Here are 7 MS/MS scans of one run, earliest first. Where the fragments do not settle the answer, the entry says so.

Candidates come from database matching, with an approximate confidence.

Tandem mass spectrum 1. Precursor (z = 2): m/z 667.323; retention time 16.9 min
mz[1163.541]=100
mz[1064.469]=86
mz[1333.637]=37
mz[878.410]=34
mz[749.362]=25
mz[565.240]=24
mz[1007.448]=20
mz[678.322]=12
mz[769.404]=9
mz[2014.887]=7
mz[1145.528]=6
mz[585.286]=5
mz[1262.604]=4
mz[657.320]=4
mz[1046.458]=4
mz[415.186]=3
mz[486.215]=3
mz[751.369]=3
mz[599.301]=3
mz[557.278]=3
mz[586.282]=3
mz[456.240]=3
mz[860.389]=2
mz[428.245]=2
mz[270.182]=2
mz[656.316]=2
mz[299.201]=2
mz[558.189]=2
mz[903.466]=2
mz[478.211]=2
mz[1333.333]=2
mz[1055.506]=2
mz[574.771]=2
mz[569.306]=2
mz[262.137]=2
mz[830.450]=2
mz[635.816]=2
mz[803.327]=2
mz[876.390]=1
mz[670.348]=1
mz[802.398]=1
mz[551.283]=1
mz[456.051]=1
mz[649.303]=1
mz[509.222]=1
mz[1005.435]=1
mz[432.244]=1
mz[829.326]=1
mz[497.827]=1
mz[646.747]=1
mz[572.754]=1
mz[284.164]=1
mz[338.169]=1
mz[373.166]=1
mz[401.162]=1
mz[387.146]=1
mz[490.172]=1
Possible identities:
  AVVGEEALSSEDK (0.99)
Peaks accounted for:
| m/z | ion |
|---|---|
| 1163.541 | y11 |
| 1064.469 | y10 |
| 1333.637 | parent |
| 878.410 | y8 |
| 749.362 | y7 |
| 565.240 | y5 |
| 1007.448 | y9 |
| 678.322 | y6 |
| 769.404 | b8 |
| 1145.528 | y11-H2O |
| 585.286 | b6 |
| 1262.604 | y12 |
| 1046.458 | y10-H2O |
| 456.240 | b5 |
| 860.389 | y8-H2O |
| 428.245 | a5 |
| 270.182 | b3 |
| 656.316 | b7 |
| 478.211 | y4 |
| 262.137 | y2 |
| 373.166 | y3-H2O |
| 387.146 | GEEA internal |

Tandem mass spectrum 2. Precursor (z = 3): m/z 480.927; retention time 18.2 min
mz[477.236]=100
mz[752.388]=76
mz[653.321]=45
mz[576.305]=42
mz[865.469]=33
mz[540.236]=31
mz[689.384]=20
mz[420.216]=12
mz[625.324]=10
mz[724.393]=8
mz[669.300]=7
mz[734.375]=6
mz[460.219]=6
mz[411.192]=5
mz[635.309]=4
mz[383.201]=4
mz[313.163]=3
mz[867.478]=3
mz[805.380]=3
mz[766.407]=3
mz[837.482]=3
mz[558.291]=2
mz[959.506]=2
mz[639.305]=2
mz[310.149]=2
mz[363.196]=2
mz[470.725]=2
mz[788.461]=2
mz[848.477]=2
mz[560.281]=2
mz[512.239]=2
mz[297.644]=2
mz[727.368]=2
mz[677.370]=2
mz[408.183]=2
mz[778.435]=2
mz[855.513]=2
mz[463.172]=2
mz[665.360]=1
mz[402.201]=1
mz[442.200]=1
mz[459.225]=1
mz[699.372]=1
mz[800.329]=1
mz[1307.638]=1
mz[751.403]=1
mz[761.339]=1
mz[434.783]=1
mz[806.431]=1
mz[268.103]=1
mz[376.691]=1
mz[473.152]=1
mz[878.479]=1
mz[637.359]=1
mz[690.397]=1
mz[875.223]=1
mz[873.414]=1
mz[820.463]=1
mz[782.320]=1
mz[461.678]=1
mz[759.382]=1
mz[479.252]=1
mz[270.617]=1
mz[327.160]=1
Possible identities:
  SSVHEIVLVGGSTR (0.99)
Peaks accounted for:
| m/z | ion |
|---|---|
| 477.236 | y5 |
| 752.388 | b7 |
| 653.321 | b6 |
| 576.305 | y6 |
| 865.469 | b8 |
| 540.236 | b5 |
| 689.384 | y7 |
| 420.216 | y4 |
| 625.324 | a6 |
| 724.393 | a7 |
| 734.375 | b7-H2O |
| 411.192 | b4 |
| 635.309 | b6-H2O |
| 383.201 | a4 |
| 558.291 | y6-H2O |
| 363.196 | y3 |
| 788.461 | y8 |
| 512.239 | a5 |
| 677.370 | y13^2 |
| 402.201 | y4-H2O |
| 459.225 | y5-H2O |
| 376.691 | b7^2 |
| 270.617 | b5^2 |
| 327.160 | b6^2 |

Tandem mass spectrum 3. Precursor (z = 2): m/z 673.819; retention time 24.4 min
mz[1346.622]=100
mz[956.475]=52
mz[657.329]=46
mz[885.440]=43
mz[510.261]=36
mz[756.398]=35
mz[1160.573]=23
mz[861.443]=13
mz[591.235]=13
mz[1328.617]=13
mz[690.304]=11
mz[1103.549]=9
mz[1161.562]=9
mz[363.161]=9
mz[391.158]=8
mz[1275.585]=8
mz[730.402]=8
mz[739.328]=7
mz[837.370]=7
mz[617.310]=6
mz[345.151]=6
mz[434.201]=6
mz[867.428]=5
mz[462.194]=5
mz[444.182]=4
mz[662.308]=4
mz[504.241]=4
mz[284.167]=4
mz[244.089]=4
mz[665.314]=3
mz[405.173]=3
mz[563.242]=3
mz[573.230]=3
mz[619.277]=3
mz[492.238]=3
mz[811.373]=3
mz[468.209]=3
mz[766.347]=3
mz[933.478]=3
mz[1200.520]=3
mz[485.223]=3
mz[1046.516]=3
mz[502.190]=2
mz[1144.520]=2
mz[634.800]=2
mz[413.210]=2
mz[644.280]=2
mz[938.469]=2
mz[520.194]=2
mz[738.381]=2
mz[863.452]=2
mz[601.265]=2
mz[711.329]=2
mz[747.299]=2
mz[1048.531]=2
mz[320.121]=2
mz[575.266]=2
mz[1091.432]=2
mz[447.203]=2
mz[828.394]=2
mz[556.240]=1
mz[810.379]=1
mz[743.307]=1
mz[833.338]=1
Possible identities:
  ADGFAEVFPEHK (0.99)
Peaks accounted for:
| m/z | ion |
|---|---|
| 1346.622 | parent |
| 956.475 | y8 |
| 657.329 | y5 |
| 885.440 | y7 |
| 510.261 | y4 |
| 756.398 | y6 |
| 1160.573 | y10 |
| 591.235 | b6 |
| 690.304 | b7 |
| 1103.549 | y9 |
| 363.161 | a4 |
| 391.158 | b4 |
| 1275.585 | y11 |
| 837.370 | b8 |
| 434.201 | a5 |
| 867.428 | y7-H2O |
| 462.194 | b5 |
| 444.182 | b5-H2O |
| 662.308 | a7 |
| 284.167 | y2 |
| 244.089 | b3 |
| 405.173 | GFAE internal |
| 563.242 | a6 |
| 573.230 | b6-H2O |
| 1200.520 | b11 |
| 413.210 | y3 |
| 938.469 | y8-H2O |
| 738.381 | y6-H2O |
| 320.121 | DGF internal |

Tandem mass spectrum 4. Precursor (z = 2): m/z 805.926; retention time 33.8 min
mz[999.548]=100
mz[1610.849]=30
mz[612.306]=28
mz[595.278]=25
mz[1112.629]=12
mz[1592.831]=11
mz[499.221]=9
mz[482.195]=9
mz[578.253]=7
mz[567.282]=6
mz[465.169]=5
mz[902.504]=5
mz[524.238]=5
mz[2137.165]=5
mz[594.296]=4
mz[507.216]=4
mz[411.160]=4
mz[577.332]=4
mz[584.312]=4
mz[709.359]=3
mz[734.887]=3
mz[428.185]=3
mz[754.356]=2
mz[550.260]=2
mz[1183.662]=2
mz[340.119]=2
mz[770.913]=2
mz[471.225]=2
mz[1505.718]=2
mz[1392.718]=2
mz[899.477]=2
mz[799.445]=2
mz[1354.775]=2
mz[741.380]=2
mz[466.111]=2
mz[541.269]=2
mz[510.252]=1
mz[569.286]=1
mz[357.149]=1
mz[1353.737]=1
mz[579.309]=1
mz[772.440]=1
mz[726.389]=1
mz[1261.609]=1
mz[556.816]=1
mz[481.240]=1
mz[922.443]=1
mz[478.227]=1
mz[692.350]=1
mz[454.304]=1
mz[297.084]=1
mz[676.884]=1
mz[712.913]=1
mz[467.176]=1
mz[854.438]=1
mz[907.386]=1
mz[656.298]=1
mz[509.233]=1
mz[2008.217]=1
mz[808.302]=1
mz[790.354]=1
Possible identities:
  AANNGALPPDLSLMVK (0.90)
Peaks accounted for:
| m/z | ion |
|---|---|
| 999.548 | y9 |
| 1610.849 | parent |
| 612.306 | b7 |
| 595.278 | b7-NH3 |
| 1112.629 | y10 |
| 499.221 | b6 |
| 482.195 | b6-NH3 |
| 902.504 | y8 |
| 594.296 | b7-H2O |
| 411.160 | b5-NH3 |
| 577.332 | y5 |
| 584.312 | a7 |
| 709.359 | b8 |
| 734.887 | y14^2 |
| 428.185 | b5 |
| 1183.662 | y11 |
| 471.225 | a6 |
| 510.252 | PPDLS internal |
| 357.149 | ANNG internal |
| 556.816 | y10^2 |

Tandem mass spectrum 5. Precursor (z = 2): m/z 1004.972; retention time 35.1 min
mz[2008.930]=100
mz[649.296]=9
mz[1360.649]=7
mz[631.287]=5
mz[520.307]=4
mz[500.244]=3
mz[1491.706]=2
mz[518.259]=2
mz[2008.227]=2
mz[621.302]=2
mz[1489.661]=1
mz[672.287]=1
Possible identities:
  YGPSIMPGGNEEAWPYIK (0.60)
Peaks accounted for:
| m/z | ion |
|---|---|
| 2008.930 | parent |
| 649.296 | b6 |
| 1360.649 | y12 |
| 631.287 | b6-H2O |
| 520.307 | y4 |
| 500.244 | b5-H2O |
| 1491.706 | y13 |
| 518.259 | b5 |
| 621.302 | a6 |
| 1489.661 | b14 |

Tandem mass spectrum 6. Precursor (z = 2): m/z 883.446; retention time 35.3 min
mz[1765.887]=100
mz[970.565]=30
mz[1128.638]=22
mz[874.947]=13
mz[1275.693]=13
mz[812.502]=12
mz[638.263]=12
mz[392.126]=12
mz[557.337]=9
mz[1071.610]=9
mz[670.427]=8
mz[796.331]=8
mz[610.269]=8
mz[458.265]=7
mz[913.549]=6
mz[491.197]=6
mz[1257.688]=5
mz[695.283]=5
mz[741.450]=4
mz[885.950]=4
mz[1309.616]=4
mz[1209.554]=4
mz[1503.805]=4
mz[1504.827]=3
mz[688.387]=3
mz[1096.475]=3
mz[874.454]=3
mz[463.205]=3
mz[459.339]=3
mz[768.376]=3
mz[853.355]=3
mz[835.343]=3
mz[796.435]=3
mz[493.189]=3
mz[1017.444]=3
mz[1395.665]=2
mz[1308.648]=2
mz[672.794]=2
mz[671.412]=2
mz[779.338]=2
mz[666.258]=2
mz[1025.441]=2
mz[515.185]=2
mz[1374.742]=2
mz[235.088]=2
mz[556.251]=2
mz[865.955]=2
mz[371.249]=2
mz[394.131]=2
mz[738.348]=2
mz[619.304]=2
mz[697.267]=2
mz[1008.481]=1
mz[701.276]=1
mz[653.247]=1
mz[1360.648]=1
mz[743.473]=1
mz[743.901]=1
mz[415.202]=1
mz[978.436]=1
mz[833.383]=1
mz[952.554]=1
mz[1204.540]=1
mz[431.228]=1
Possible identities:
  MMEVFGTGTAAIVSPVR (0.99)
Peaks accounted for:
| m/z | ion |
|---|---|
| 1765.887 | parent |
| 970.565 | y10 |
| 1128.638 | y12 |
| 874.947 | parent-NH3^2 |
| 1275.693 | y13 |
| 812.502 | y8 |
| 638.263 | b5 |
| 392.126 | b3 |
| 557.337 | y5 |
| 1071.610 | y11 |
| 670.427 | y6 |
| 796.331 | b7 |
| 610.269 | a5 |
| 458.265 | y4 |
| 913.549 | y9 |
| 491.197 | b4 |
| 1257.688 | y13-H2O |
| 695.283 | b6 |
| 741.450 | y7 |
| 1209.554 | b12 |
| 1503.805 | y15 |
| 1096.475 | b11 |
| 874.454 | parent-H2O^2 |
| 463.205 | a4 |
| 853.355 | b8 |
| 835.343 | b8-H2O |
| 1395.665 | b14 |
| 1308.648 | b13 |
| 1025.441 | b10 |
| 1374.742 | y14 |
| 235.088 | a2 |
| 743.901 | y15-NH3^2 |
| 952.554 | y10-H2O |

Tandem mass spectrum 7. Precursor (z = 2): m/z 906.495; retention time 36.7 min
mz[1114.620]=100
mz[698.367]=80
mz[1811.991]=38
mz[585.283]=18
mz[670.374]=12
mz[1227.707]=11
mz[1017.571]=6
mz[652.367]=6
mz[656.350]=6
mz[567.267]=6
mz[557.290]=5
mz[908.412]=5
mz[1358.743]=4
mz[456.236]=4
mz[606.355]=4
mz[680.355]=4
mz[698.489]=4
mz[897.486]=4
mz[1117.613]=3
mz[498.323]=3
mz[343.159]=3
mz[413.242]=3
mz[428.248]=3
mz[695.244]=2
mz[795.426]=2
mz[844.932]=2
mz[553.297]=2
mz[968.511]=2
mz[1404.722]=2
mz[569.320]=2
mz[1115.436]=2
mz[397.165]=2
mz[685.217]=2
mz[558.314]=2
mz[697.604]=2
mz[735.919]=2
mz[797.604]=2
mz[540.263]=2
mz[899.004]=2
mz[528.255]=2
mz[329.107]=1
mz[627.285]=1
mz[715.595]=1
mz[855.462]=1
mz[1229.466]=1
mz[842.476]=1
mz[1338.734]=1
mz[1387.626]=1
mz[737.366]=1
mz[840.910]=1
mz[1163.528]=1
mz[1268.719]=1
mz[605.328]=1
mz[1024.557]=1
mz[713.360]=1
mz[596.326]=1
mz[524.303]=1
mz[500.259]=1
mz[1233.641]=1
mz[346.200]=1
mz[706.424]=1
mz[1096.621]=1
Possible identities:
  GDLGIEIPPSQVFIAQK (0.90)
Peaks accounted for:
| m/z | ion |
|---|---|
| 1114.620 | y10 |
| 698.367 | b7 |
| 1811.991 | parent |
| 585.283 | b6 |
| 670.374 | y12-NH3^2 |
| 1227.707 | y11 |
| 1017.571 | y9 |
| 567.267 | b6-H2O |
| 557.290 | a6 |
| 456.236 | b5 |
| 606.355 | y5 |
| 680.355 | b7-H2O |
| 897.486 | parent-H2O^2 |
| 343.159 | b4 |
| 428.248 | a5 |
| 795.426 | b8 |
| 1338.734 | y12-H2O |
| 346.200 | y3 |
| 1096.621 | y10-H2O |

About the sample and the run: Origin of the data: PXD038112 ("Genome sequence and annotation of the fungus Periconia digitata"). Species of origin: Periconia digitata. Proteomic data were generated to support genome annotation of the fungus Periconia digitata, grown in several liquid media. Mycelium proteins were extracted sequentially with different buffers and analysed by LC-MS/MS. Sample details: strain: Y3 (CNCM I-4278); material: mycelium. Protein digestion was performed with trypsin. The instrument in this experiment was timsTOF Pro.